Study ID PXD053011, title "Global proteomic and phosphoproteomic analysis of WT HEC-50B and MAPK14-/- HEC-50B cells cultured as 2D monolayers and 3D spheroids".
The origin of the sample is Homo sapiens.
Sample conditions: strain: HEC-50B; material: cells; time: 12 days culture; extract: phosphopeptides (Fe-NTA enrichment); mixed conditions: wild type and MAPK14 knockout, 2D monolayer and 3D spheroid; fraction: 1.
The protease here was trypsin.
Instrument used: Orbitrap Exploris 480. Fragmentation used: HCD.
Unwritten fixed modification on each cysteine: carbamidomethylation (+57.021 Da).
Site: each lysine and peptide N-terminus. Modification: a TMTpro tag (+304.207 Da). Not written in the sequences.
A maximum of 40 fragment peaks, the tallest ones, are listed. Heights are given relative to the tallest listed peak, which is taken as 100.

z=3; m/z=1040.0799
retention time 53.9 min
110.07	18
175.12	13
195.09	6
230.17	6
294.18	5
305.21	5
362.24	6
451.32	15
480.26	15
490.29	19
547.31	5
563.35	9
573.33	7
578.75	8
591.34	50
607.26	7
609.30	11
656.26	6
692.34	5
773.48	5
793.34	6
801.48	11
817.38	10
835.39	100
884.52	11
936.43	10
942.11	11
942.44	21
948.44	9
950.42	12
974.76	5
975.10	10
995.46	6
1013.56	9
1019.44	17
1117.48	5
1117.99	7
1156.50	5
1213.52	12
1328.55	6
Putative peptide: GQTPLT[Phospho]EGS[Phospho]EDLDGHS[Phospho]DPEESFAR - fairly high, 95%
Formula: C114[13C]7H188N31[15N]2O57P3; Calculated mass: 3117.2215 Da; Error: -1.2 ppm; Protein match: Reticulophagy regulator 3 (RETREG3, Q86VR2); Protein's organism: Homo sapiens
Fragment assignments: 110.07 immonium H, 175.12 y1, 195.09 int(GH), 305.21 tag ion, 362.24 b1, 480.26 y4, 490.29 b2, 563.35 a3, 573.33 b3-H2O, 578.75 y10-H3PO4++, 591.34 b3, 607.26 y11-H3PO4++, 609.30 y5, 656.26 y11++, 773.48 a5, 801.48 b5, 817.38 y7-H2O, 835.39 y7, 884.52 b6-H3PO4, 950.42 y8, 1013.56 b7-H3PO4, 1019.44 y9-H3PO4, 1156.50 y10-H3PO4, 1213.52 y11-H3PO4, 1328.55 y12-H3PO4